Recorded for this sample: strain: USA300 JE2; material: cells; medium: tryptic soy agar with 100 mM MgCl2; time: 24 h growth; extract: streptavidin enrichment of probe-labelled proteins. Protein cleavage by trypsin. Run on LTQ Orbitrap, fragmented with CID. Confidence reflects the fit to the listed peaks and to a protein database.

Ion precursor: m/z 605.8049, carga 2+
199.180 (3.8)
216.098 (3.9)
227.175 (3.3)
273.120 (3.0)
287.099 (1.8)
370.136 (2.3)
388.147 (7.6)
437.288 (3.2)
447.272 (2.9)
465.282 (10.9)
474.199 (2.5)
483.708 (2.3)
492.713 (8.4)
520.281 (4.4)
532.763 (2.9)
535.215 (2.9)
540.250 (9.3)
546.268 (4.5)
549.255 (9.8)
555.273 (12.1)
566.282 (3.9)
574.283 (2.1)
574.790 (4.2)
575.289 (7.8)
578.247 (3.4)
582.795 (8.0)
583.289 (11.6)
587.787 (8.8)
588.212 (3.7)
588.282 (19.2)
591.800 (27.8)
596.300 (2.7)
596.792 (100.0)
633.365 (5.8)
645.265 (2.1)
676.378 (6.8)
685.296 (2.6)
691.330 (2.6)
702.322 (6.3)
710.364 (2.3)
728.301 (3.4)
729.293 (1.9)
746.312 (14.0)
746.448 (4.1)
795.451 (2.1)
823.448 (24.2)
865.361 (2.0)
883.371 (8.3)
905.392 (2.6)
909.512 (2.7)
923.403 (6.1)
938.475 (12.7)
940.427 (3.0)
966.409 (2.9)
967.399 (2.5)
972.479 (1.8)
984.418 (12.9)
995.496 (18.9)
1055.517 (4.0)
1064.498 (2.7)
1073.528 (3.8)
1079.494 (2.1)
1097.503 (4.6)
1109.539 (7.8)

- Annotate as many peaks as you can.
  520.281 = y4 | 633.365 = y5 | 746.448 = y6 | 909.512 = y7 | 578.247 = b5 | 691.330 = b6 | 1064.498 = b9

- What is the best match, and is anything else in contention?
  {"GDEYIIEMLK": "near certain, 99%"}

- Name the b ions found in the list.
  b5, b6 and b9.